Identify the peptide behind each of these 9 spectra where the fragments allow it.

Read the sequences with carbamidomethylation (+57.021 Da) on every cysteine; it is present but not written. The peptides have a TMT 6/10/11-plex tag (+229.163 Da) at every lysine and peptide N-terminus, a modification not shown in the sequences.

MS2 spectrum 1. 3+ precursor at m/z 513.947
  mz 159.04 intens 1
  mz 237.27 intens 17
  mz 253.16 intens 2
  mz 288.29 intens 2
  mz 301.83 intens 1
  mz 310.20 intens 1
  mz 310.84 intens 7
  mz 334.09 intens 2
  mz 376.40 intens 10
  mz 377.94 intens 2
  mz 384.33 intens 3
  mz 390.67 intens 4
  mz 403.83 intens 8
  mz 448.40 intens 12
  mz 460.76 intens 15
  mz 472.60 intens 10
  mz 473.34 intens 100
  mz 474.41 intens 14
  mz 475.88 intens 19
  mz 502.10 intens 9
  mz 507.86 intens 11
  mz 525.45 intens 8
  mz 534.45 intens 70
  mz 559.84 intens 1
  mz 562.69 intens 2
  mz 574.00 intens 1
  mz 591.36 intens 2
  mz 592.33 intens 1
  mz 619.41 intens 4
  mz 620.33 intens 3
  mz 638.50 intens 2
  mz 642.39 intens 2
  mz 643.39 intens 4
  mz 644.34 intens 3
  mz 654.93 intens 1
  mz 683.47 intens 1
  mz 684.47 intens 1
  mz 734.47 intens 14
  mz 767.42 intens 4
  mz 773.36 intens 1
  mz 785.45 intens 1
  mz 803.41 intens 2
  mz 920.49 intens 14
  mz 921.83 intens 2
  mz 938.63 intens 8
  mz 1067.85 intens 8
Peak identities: 376.40 is y1, 473.34 is y2, 237.27 is y2++, 310.84 is y3++, 403.83 is y4++, 619.41 is b3, 734.47 is b4, 920.49 is b5, 460.76 is b5++, 534.45 is b6++, 525.45 is b6-H2O++, 474.41 is y2 isotope
Ranking:
1. EFLDWM[Oxidation]PK [0.99]
Elemental formula: C67[13C]8H112N12[15N]2O18S | Intensity explained: 68% | Cleavages seen: 5 of 7 | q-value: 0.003

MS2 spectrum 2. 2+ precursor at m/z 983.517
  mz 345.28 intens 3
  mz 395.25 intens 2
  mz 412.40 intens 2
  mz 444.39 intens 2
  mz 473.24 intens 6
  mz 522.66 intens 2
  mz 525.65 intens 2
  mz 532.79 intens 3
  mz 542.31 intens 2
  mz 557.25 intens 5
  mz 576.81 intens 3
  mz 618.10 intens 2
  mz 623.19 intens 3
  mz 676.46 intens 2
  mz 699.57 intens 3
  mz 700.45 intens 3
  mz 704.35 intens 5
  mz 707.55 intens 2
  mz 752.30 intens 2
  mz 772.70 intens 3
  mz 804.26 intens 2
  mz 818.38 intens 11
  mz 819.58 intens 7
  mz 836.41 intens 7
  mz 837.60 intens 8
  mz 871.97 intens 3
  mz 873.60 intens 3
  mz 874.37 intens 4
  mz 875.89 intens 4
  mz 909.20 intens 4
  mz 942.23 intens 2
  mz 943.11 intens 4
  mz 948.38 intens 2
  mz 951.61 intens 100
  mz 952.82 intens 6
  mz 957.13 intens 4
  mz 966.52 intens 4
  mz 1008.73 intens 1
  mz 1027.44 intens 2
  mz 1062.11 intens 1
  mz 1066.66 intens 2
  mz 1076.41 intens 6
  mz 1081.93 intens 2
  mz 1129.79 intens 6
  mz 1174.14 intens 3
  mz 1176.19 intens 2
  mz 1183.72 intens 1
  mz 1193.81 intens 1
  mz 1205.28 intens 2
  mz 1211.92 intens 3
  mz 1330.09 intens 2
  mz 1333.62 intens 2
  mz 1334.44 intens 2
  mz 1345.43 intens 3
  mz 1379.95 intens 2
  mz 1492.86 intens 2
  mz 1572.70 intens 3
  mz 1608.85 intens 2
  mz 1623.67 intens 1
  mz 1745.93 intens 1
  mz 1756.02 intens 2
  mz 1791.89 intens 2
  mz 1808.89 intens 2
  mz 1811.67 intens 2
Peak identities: 623.19 is y5, 874.37 is b5, 1791.89 is b13, 1572.70 is y13-NH3
Ranking:
1. M[Oxidation]QQLQNIIETAFER [0.90]
Elemental formula: C82[13C]4H141N22[15N]O27S | Intensity explained: 4% | Cleavages seen: 3 of 13 | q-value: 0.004

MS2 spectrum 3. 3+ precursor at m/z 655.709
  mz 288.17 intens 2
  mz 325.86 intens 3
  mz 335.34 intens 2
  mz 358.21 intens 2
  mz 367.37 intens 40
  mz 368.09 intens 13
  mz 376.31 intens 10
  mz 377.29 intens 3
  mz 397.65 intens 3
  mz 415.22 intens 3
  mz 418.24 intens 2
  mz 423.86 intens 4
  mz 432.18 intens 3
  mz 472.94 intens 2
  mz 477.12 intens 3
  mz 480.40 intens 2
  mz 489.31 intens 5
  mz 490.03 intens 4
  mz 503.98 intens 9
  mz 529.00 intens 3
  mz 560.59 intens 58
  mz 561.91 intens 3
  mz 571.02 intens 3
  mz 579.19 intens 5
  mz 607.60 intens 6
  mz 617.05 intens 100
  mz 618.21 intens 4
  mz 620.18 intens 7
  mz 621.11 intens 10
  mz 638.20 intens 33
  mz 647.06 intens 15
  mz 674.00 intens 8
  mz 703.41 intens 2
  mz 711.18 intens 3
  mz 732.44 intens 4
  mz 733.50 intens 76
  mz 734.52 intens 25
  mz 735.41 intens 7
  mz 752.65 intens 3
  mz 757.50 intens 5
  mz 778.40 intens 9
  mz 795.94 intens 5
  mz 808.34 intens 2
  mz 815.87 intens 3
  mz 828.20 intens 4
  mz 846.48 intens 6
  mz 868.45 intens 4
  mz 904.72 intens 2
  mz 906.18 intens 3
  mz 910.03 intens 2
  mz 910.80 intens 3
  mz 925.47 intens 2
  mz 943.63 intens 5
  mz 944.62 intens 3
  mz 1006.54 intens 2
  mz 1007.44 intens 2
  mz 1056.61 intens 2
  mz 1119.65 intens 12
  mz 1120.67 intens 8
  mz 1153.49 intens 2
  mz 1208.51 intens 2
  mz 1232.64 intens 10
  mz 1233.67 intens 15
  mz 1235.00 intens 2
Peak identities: 376.31 is y1, 489.31 is y2, 733.50 is y4, 367.37 is y4++, 846.48 is y5, 423.86 is y5++, 480.40 is y6++, 1006.54 is b8, 503.98 is b8++, 1119.65 is b9, 560.59 is b9++, 1232.64 is b10, 617.05 is b10++, 734.52 is y4 isotope, 1120.67 is b9 isotope
Ranking:
1. FSLEGGDALIPM[Oxidation]LK [0.85]
Elemental formula: C84[13C]8H151N17[15N]2O25S | Intensity explained: 61% | Cleavages seen: 5 of 13 | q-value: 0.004

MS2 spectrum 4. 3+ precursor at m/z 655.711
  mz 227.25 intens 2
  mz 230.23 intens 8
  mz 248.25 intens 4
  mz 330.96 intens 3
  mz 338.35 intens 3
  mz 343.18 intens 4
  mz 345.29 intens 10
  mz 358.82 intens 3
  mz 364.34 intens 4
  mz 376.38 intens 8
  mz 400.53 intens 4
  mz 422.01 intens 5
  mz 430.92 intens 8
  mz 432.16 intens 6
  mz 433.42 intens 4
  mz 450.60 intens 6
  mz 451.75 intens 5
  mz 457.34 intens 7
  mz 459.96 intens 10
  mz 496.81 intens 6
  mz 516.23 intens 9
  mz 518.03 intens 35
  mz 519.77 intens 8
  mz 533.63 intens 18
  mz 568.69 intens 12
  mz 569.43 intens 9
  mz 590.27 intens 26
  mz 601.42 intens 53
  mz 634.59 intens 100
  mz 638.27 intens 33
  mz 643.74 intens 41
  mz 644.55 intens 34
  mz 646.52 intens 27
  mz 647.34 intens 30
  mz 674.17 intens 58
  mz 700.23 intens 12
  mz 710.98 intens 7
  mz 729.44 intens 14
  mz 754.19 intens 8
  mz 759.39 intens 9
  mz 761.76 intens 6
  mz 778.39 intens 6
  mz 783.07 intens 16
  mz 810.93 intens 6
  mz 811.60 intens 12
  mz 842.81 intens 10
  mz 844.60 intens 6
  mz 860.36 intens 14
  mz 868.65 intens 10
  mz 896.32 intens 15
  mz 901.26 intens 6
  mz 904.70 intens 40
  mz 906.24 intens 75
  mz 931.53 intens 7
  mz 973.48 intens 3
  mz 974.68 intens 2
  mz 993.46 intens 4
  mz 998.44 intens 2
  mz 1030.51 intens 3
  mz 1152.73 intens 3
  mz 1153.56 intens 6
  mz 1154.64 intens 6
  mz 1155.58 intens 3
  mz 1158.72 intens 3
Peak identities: 496.81 is y7++, 710.98 is y11++, 754.19 is y12++, 810.93 is y13++, 345.29 is b1, 759.39 is b5, 860.36 is b6, 430.92 is b6++, 973.48 is b7, 1030.51 is b8, 516.23 is b8++, 1158.72 is b9, 896.32 is b13++
Ranking:
1. DLSDVTLGQFAGKR [0.90]
Elemental formula: C81[13C]8H147N21[15N]2O26 | Intensity explained: 11% | Cleavages seen: 9 of 13 | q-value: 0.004

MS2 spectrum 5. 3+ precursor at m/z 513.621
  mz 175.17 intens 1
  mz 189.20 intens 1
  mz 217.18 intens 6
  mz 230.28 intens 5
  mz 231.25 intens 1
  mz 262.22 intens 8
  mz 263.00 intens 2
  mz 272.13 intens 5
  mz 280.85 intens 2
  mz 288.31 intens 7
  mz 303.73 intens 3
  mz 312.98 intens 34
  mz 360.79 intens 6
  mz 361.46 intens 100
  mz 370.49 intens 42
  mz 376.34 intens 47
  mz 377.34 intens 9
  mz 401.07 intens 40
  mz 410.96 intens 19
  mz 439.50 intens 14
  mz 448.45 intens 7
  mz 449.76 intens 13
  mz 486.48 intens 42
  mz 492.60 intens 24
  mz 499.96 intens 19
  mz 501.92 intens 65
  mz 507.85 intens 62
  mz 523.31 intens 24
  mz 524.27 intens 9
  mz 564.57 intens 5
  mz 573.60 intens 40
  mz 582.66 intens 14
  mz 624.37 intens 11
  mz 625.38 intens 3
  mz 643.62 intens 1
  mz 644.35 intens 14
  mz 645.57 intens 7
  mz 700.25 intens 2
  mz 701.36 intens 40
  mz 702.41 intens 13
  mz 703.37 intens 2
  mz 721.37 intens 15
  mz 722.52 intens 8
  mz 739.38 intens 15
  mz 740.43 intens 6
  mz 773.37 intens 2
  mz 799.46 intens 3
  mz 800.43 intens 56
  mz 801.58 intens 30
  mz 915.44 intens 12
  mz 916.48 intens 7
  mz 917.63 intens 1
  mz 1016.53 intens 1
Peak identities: 376.34 is y1, 523.31 is y2, 262.22 is y2++, 624.37 is y3, 312.98 is y3++, 739.38 is y4, 370.49 is y4++, 448.45 is y6++, 644.35 is b4, 701.36 is b5, 800.43 is b6, 401.07 is b6++, 915.44 is b7, 1016.53 is b8, 582.66 is b9++, 721.37 is y4-H2O, 410.96 is y5-H2O++, 499.96 is b8-H2O++, 573.60 is b9-H2O++, 507.85 is precursor-H2O+++, 377.34 is y1 isotope, 524.27 is y2 isotope, 625.38 is y3 isotope, 702.41 is b5 isotope, 722.52 is y4-H2O isotope, 740.43 is y4 isotope, 801.58 is b6 isotope, 916.48 is b7 isotope
Ranking:
1. LSDVGVDTM[Oxidation]K [0.99]
Elemental formula: C60[13C]8H117N13[15N]2O22S | Intensity explained: 66% | Cleavages seen: 6 of 9 | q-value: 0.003

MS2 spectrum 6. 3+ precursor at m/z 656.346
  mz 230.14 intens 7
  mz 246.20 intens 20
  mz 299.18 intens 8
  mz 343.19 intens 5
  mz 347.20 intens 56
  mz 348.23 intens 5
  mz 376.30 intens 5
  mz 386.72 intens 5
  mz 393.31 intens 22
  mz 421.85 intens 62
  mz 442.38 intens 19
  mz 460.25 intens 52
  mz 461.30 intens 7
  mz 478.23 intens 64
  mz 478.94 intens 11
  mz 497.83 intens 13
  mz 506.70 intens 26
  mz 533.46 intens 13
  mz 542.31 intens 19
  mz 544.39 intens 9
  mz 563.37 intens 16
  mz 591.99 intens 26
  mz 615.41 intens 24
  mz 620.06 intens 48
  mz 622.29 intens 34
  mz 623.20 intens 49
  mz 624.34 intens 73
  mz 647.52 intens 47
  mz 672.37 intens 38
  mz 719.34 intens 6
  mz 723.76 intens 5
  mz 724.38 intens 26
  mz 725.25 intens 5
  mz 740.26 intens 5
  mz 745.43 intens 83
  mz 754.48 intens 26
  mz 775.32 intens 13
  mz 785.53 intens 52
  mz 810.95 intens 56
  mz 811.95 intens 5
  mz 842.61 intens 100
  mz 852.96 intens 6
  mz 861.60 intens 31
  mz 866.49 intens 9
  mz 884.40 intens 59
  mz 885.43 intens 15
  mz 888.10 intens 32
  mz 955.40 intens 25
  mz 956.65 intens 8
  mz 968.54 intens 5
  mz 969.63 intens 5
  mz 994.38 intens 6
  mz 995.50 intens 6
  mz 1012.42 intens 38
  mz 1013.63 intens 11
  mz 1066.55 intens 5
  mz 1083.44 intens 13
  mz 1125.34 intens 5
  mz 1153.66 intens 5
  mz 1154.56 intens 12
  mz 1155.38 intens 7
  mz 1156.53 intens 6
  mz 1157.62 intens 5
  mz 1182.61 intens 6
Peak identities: 246.20 is y2, 347.20 is y3, 460.25 is y4, 623.20 is y5, 724.38 is y6, 884.40 is y7, 1012.42 is y8, 506.70 is y8++, 563.37 is y9++, 1182.61 is y10, 591.99 is y10++, 544.39 is b3, 615.41 is b4, 672.37 is b5, 785.53 is b6, 393.31 is b6++, 842.61 is b7, 955.40 is b8, 478.23 is b8++, 1083.44 is b9, 542.31 is b9++, 622.29 is b10++, 754.48 is b12++, 810.95 is b13++, 861.60 is b14++, 866.49 is y7-H2O, 994.38 is y8-H2O, 995.50 is y8-NH3, 497.83 is y8-H2O++, 1066.55 is b9-NH3, 533.46 is b9-H2O++, 745.43 is b12-H2O++, 888.10 is b15-H2O++, 461.30 is y4 isotope, 725.25 is y6 isotope, 885.43 is y7 isotope
Ranking:
1. ENAAGLGLQCTYLTAR [0.99]
Elemental formula: C81[13C]4H140N23[15N]O27S | Intensity explained: 73% | Cleavages seen: 12 of 15 | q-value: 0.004

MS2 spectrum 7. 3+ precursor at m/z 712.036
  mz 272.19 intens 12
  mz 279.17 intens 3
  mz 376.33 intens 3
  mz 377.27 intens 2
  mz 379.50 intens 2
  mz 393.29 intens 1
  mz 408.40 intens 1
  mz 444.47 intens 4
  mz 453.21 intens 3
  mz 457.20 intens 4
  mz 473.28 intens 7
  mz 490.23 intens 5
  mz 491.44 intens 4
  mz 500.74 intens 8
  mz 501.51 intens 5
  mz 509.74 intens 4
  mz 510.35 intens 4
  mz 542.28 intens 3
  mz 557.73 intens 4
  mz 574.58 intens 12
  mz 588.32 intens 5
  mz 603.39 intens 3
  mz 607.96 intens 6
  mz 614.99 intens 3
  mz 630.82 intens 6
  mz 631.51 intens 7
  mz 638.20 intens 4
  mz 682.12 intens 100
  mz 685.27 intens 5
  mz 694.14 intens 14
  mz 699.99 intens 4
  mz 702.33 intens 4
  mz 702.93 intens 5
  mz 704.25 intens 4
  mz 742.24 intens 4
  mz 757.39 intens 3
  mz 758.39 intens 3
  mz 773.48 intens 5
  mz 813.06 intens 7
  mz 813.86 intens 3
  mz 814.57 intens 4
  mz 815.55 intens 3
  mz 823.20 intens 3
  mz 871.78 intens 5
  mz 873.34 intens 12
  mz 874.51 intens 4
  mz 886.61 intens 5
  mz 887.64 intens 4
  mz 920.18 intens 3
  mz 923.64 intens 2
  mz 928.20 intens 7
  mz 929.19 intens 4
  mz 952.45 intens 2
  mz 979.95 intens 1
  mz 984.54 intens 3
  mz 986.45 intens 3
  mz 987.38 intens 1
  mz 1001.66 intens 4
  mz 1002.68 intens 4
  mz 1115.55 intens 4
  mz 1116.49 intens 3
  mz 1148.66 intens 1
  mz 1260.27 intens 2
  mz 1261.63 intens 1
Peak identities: -
Ranking: no reliable match

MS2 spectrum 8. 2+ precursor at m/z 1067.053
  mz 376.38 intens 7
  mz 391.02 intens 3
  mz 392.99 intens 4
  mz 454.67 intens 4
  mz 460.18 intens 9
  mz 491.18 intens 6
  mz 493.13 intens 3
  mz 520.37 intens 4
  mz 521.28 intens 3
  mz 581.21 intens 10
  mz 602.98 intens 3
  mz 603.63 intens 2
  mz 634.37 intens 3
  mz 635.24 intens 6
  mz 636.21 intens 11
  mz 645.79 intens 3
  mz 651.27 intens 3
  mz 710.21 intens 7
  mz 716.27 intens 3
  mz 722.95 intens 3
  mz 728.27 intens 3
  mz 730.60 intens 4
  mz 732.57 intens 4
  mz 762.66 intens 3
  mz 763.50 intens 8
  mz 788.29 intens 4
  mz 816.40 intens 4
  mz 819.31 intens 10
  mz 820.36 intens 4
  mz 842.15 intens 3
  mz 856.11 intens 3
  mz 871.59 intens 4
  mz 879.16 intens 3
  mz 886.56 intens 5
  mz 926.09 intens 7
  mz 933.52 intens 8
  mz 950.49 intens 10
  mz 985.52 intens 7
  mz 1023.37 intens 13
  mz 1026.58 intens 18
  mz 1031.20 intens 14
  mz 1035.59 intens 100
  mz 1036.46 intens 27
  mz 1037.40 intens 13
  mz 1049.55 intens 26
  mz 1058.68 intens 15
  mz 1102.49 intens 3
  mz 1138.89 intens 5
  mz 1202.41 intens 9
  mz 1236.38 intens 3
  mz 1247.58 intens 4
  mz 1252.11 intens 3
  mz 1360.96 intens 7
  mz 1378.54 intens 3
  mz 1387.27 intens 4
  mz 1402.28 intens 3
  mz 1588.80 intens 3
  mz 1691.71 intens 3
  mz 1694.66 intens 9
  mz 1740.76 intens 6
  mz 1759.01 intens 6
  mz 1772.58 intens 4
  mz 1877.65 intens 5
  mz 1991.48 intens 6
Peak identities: 491.18 is y2, 819.31 is y6, 392.99 is b1, 581.21 is b3, 710.21 is b4, 1102.49 is b7, 1058.68 is precursor-NH3++, 820.36 is y6 isotope
Ranking:
1. YSTEM[Oxidation]MNVISAGLDK [0.50]
2. YSTEMM[Oxidation]NVISAGLDK [0.40]

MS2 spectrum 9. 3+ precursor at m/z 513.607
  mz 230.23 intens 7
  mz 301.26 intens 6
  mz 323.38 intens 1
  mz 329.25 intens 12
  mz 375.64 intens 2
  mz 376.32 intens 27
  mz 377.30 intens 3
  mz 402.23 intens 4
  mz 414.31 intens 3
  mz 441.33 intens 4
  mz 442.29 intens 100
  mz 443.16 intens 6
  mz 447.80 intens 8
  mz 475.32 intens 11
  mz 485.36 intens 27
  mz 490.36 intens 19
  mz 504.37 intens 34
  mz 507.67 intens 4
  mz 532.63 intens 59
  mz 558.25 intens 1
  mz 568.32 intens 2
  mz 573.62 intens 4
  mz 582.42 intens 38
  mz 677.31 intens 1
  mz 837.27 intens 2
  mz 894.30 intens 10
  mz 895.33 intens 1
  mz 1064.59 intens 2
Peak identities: 376.32 is y1, 475.32 is y2, 677.31 is b4, 837.27 is b5, 894.30 is b6, 447.80 is b6++, 504.37 is b7++, 1064.59 is b8, 582.42 is b9++, 532.63 is b8++ or y3, 507.67 is precursor-H2O+++, 377.30 is y1 isotope, 895.33 is b6 isotope
Ranking:
1. NGM[Oxidation]ECGIGVK [0.99]
Elemental formula: C58[13C]8H113N15[15N]2O20S2 | Intensity explained: 50% | Cleavages seen: 6 of 9 | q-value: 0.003

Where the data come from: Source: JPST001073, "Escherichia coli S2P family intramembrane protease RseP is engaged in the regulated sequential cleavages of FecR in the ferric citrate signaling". Sample from Escherichia coli. Protease: trypsin. Fragment tolerance: 0.5 m/z.